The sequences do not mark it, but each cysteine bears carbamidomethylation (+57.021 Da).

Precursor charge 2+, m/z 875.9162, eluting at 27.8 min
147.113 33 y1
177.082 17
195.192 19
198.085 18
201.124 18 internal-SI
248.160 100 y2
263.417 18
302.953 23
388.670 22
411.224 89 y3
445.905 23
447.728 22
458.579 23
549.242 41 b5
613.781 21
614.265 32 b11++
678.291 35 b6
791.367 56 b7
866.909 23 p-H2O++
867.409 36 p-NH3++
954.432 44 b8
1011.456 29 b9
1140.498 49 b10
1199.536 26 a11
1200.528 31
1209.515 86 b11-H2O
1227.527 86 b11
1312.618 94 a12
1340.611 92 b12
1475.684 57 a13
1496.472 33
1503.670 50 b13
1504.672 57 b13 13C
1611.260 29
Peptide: YRGGDEIYGESIYTK
Estimated confidence: confident
Modifications: none | Elemental formula: C78H115N19O27 | Precursor error: -1.8 ppm | Bonds covered: 10 of 14 | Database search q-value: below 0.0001 | Protein: TonB-dependent receptor, plug (Fjoh_0928, A5FLE9) | Protein's organism: Flavobacterium johnsoniae

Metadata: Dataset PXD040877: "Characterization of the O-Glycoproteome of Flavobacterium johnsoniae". Organism: Flavobacterium johnsoniae UW101. Conditions of this sample: strain: UW101; extract: SDS-PAGE gel bands, trypsin digest. The enzyme used for digestion was trypsin. Instrument: Orbitrap Fusion Lumos.